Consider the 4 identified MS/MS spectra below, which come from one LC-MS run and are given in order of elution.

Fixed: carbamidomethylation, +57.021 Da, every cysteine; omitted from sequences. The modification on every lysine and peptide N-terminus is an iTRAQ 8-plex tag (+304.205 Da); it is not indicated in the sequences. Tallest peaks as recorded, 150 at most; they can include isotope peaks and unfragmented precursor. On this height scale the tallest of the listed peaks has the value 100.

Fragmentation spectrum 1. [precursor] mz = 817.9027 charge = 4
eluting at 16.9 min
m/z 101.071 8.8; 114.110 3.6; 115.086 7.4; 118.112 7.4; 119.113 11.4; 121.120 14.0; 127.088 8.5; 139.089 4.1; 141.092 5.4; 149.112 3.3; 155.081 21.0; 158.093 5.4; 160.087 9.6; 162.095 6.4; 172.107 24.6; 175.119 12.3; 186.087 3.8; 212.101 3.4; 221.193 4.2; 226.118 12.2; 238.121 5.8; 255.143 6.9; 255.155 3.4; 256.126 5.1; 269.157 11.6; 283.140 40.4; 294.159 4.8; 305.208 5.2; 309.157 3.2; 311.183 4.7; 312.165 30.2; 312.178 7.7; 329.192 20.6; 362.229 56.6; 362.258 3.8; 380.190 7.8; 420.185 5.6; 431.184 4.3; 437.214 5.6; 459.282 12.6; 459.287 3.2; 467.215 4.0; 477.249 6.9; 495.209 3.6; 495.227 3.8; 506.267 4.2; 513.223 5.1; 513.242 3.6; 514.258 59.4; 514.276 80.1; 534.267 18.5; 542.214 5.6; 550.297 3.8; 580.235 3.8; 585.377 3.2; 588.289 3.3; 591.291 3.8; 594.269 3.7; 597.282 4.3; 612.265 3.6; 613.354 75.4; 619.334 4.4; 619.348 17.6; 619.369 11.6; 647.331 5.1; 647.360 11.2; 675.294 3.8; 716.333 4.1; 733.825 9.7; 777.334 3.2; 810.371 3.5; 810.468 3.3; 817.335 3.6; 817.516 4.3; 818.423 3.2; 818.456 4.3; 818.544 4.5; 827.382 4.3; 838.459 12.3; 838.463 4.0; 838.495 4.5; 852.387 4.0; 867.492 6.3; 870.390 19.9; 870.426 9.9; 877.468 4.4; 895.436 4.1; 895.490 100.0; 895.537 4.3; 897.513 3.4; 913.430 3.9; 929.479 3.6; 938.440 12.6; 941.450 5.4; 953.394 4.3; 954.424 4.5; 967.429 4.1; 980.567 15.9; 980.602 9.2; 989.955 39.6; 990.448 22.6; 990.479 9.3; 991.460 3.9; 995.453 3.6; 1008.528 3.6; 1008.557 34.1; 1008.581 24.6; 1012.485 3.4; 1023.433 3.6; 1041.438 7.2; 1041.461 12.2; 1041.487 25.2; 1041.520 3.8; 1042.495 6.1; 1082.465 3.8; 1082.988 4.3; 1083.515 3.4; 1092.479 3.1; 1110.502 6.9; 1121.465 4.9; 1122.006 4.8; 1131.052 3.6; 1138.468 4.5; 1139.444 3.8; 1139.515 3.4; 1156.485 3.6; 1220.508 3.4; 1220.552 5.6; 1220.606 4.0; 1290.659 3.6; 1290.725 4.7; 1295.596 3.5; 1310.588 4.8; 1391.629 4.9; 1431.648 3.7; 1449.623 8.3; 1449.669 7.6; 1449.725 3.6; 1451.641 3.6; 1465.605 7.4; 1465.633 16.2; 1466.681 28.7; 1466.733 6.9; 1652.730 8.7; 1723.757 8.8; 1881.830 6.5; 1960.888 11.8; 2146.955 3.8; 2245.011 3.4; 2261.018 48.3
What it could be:
  GPPGPQGLPGQPGTAGEPGRDGNPGSDGQPGR (very high, 99%)
Bonds covered: 18 of 31; Measured neutral mass: 3267.582 Da; Residues the ladder does not order: P3-G4, P5-Q6, P9-Q11, G13-T14, G16-E17, P18-R20, G22-N23, P24-G25, S26-D27, G28-Q29, P30-G31
Labelled peaks:
101.07: immonium Q
114.11: tag reporter
118.11: tag reporter
119.11: tag reporter
121.12: tag reporter
155.08: internal-PG
158.09: y1-NH3
175.12: y1
186.09: internal-QG
212.10: internal-NP
226.12: internal-PQ
256.13: internal-PGT
283.14: internal-GPQ
311.18: y3-H2O
312.17: y3-NH3
329.19: y3
362.23: b1
380.19: internal-PGPQ
437.21: internal-PGPQG
459.28: b2
514.28: y5
534.27: internal-PPGPQG
542.21: internal-PGSDGQ
550.30: internal-PGPQGL
612.27: y6-NH3
613.35: b4
716.33: y7
733.83: y15^2+
838.46: b6
852.39: y9-H2O
867.49: a7
870.39: y9
877.47: b7-H2O
895.49: b7
967.43: y10-NH3
989.96: y21^2+
1008.58: b8
1041.46: y11
1122.01: y24-H2O^2+
1138.47: y12-H2O
1139.44: y12-NH3
1156.49: y12
1290.73: b11
1449.67: y15-NH3
1466.68: y15
1652.73: y17
1723.76: y18
1881.83: y20
1960.89: y21-H2O
2146.96: y23-NH3
2261.02: y24

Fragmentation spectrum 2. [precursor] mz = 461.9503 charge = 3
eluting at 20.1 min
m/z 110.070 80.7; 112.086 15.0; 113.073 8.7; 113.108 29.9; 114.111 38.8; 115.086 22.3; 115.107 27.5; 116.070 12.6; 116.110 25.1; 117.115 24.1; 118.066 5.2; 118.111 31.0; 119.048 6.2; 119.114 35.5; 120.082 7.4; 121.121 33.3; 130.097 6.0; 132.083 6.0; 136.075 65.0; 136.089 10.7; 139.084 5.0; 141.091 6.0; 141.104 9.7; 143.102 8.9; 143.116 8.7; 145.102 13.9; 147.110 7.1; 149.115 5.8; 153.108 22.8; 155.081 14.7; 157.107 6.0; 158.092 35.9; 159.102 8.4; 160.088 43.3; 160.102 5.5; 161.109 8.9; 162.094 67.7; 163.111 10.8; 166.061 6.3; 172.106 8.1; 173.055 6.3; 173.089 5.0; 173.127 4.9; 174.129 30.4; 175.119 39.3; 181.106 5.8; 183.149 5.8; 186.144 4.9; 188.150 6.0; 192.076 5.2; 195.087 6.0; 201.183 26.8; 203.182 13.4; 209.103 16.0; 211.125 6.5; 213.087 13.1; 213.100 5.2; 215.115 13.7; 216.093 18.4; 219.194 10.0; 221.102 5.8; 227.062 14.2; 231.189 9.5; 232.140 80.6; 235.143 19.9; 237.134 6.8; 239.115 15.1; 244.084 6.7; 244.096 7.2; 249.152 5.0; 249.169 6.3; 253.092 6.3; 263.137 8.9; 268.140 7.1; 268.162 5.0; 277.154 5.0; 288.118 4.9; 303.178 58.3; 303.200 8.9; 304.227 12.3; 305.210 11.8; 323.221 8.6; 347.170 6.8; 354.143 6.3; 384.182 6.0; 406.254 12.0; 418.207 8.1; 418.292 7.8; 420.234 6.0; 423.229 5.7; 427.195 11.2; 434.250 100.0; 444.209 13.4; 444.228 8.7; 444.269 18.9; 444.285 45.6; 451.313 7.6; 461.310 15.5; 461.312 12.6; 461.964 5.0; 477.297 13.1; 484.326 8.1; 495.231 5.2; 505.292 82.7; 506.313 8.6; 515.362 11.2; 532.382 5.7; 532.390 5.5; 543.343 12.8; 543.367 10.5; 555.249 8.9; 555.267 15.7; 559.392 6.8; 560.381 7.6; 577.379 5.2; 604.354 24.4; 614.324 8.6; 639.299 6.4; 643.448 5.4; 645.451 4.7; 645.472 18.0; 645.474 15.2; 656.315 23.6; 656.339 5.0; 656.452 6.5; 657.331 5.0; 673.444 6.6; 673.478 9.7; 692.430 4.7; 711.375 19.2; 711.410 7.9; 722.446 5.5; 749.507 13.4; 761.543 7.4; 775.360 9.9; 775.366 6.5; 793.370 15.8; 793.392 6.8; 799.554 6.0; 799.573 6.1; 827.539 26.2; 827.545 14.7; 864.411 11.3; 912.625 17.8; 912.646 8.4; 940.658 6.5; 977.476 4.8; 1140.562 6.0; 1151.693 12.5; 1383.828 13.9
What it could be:
  RVIPGLPDGR (very high, 99%)
Bonds covered: 8 of 9; Measured neutral mass: 1382.829 Da; Residues the ladder does not order: R1-V2
Labelled peaks:
112.09: immonium R-NH3
113.11: tag reporter
114.11: tag reporter
115.11: tag reporter
116.11: tag reporter
117.12: tag reporter
118.11: tag reporter
119.11: tag reporter
121.12: tag reporter
157.11: y1-H2O
158.09: y1-NH3
175.12: y1
215.12: y2-NH3
232.14: y2
305.21: tag ion
347.17: y3
427.20: y4-NH3
444.23: y4
532.39: a2
560.38: b2
614.32: y6
645.47: a3
656.45: b3-NH3
673.48: b3
711.38: y7
827.54: b5
1383.83: precursor

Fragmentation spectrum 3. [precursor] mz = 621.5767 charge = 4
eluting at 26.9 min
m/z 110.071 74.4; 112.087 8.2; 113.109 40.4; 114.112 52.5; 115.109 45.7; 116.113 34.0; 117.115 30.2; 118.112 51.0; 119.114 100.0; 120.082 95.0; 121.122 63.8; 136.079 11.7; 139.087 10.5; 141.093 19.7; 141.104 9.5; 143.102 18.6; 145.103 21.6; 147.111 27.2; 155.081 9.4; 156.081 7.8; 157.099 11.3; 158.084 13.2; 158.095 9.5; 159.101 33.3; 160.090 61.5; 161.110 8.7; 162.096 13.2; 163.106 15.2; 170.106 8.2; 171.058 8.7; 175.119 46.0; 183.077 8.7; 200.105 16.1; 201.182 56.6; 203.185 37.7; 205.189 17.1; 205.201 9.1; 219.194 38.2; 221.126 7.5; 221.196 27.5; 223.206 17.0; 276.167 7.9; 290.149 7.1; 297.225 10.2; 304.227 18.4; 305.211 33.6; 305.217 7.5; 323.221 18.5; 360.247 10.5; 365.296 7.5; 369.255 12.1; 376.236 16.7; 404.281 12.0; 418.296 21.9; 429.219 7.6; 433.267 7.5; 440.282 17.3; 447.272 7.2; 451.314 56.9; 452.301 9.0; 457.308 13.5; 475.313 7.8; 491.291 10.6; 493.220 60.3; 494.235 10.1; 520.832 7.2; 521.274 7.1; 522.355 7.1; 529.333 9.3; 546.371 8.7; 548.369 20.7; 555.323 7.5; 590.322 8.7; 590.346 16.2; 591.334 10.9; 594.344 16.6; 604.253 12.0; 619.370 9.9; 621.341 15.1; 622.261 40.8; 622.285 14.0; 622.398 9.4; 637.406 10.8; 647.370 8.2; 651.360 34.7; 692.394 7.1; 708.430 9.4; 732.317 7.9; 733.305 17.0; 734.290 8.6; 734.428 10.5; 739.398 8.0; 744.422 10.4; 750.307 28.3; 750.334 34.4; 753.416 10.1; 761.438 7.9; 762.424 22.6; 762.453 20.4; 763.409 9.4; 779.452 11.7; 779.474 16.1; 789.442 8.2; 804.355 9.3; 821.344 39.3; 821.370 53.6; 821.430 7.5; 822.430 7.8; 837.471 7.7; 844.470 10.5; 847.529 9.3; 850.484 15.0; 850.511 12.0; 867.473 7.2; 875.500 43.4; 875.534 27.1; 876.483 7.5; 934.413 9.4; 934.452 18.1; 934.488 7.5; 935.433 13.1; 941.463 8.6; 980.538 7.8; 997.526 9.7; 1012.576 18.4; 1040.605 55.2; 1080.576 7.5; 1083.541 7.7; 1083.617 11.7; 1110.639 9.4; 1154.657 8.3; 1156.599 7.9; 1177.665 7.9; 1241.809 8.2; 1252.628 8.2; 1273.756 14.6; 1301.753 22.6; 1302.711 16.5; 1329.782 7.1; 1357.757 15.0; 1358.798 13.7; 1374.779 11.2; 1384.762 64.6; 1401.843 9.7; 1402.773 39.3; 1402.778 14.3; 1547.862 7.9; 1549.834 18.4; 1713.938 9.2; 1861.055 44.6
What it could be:
  KTSDFNTFLAQEGCTR (very high, 99%)
Bonds covered: 11 of 15; Measured neutral mass: 2482.278 Da; Residues the ladder does not order: T2-D4, Q11-E12, G13-C14
Labelled peaks:
112.09: immonium R-NH3
113.11: tag reporter
114.11: tag reporter
115.11: tag reporter
116.11: tag reporter
117.12: tag reporter
118.11: tag reporter
119.11: tag reporter
121.12: tag reporter
158.10: y1-NH3
175.12: y1
276.17: y2
305.21: tag ion
369.26: b1^2+
493.22: y4
594.34: b5^2+
604.25: y5-H2O
651.36: b6^2+
732.32: y6-H2O
733.31: y6-NH3
750.31: y6
821.37: y7
867.47: b10^2+
934.45: y8
1040.61: b4
1301.75: b6
1374.78: a7
1384.76: b7-H2O
1402.78: b7
1549.83: b8

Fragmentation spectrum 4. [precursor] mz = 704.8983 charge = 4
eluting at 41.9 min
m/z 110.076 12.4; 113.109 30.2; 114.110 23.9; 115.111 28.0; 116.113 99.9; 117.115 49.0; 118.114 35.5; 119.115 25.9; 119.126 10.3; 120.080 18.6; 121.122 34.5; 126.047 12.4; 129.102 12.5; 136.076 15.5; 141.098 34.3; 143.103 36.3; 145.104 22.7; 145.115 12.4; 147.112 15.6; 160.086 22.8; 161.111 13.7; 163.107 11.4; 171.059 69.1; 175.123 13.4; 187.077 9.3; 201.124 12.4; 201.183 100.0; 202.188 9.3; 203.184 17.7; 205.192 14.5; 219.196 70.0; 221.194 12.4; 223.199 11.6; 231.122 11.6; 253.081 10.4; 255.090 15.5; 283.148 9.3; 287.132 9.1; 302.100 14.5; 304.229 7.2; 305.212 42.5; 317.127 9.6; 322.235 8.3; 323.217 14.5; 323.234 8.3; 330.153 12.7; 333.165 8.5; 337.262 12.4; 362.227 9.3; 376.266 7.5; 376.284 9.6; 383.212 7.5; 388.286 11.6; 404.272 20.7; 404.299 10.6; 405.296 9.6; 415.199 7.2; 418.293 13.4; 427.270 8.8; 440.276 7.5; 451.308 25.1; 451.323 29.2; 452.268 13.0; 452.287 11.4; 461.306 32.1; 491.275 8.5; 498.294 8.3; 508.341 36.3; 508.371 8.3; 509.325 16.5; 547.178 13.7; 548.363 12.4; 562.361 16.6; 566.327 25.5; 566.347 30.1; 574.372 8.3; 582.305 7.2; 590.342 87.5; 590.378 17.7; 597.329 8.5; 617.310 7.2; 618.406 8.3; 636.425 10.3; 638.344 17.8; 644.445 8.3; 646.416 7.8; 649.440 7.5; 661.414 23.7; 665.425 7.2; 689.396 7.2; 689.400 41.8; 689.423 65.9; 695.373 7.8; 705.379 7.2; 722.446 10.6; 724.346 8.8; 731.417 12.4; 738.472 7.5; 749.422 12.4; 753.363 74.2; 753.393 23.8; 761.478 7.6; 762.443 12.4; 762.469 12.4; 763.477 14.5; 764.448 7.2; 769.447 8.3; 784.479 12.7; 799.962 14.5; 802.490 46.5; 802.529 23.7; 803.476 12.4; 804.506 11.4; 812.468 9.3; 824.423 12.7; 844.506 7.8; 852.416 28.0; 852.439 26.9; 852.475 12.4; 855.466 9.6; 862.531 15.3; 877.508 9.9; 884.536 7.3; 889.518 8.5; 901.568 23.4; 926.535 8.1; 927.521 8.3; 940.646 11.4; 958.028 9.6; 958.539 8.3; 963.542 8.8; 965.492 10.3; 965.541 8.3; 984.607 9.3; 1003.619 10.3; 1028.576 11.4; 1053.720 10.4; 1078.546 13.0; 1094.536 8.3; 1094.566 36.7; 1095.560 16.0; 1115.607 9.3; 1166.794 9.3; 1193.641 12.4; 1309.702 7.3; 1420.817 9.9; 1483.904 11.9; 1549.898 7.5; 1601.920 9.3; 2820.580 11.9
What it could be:
  FGEDVLEVIKDSNPVDK (high, 90%)
Bonds covered: 12 of 16; Measured neutral mass: 2815.564 Da; Residues the ladder does not order: G2-E3, I9-D11, S12-N13
Labelled peaks:
113.11: tag reporter
114.11: tag reporter
115.11: tag reporter
116.11: tag reporter
117.12: tag reporter
118.11: tag reporter
119.12: tag reporter
121.12: tag reporter
305.21: tag ion
451.32: y1
452.29: b1
566.35: y2
638.34: b3
665.43: y3
753.36: b4
762.47: y4
803.48: y9-H2O^2+
812.47: y9^2+
852.44: b5
926.54: y11^2+
927.52: b11^2+
963.54: y6
965.54: b6
1094.57: b7
1095.56: b7 13C
1193.64: b8

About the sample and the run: The sample derives from Mus musculus. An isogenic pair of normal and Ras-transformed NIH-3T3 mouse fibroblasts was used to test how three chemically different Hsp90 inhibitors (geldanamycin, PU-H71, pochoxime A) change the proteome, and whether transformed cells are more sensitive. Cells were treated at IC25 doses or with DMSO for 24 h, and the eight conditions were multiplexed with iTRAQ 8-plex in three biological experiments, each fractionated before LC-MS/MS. Cell pellets after 24 h inhibitor or DMSO treatment; tryptic digestion, iTRAQ 8-plex labelling, peptide fractionation, LC-MS/MS on TripleTOF 5600, quantification with ProteinPilot. Proteins were cut into peptides with trypsin. The mass spectrometer was TripleTOF 5600.